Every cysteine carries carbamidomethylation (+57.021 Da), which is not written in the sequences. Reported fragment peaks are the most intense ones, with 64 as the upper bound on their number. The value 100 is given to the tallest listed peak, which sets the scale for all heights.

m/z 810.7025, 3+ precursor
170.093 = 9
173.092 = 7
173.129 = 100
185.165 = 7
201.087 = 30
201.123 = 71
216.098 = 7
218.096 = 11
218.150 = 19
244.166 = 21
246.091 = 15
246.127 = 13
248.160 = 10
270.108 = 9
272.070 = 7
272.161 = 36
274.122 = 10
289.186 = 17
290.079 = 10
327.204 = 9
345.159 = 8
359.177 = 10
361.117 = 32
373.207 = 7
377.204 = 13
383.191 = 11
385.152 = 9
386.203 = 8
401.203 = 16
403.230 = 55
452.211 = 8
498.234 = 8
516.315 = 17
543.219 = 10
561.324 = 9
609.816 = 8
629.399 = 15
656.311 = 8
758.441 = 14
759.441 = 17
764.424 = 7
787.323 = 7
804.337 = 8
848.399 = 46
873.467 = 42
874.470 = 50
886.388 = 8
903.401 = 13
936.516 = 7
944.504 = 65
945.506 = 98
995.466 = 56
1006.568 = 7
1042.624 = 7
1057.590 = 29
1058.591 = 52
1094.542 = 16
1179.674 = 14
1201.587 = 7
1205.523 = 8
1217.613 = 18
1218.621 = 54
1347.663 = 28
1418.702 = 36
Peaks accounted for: y2 248.160, y3 377.204, y5 561.324, y8 848.399, y9 995.466, y9^2+ 498.234, y10 1094.542, b2 246.091, b3 359.177, b7 804.337, b8 903.401, b12 1205.523, y5-H2O^2+ 272.161, b7-NH3 787.323, b8-NH3 886.388, a2 218.096
Putative peptide: NMLQDMAVSTGGMVFGDDAIETK (secure)
Modifications: none; Calculated mass: 2429.0913 Da; Precursor error: -2.3 ppm; Share of listed intensity explained: 20%; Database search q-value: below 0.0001; Protein match: Heat shock protein 60 (NEMVEDRAFT_v1g178049, A7RHS7); Organism: Nematostella vectensis; Order taken from the database: N1-M2, Q4-A7, S9-G12, G16-D18, A19-I20, T22-K23
Probably mixed in: SIAECLADELINAAK/2 at m/z 809.41, with b2 201.123, y2 218.150, y3 289.186, b4 401.203, y4 403.230, y5 516.315, y6 629.399, y7 758.441, y8 873.467, y9 944.504, y10 1057.590, y11 1217.613

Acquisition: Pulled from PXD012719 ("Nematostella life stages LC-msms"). The specimen is from Nematostella vectensis. The digestion used trypsin. Instrument: Q Exactive (fragmentation by HCD).